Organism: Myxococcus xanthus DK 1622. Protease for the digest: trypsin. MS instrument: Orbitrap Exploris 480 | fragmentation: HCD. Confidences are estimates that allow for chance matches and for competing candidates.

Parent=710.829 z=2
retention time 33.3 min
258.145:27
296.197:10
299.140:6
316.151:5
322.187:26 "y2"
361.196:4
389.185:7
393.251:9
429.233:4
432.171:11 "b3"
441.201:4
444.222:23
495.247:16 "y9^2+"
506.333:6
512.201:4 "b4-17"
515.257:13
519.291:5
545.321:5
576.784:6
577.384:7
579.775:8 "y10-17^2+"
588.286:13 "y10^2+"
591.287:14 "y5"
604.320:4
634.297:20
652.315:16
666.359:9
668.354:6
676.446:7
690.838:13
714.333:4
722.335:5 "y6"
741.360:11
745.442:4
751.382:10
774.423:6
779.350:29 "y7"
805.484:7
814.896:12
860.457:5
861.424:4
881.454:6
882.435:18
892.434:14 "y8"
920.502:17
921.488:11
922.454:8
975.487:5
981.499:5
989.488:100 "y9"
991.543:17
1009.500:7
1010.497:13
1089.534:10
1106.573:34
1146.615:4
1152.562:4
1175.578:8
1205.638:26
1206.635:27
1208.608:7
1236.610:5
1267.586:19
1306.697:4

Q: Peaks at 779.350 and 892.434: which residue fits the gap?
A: Spacing 113.084 -> leucine or isoleucine (L/I), residue mass 113.084.

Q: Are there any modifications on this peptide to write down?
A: No, none to report.

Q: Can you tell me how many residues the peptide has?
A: Peptide length = 12 residues.

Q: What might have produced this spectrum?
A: MNWPIGMGPDFR (0.99)

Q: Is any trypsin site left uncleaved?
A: Count: 0.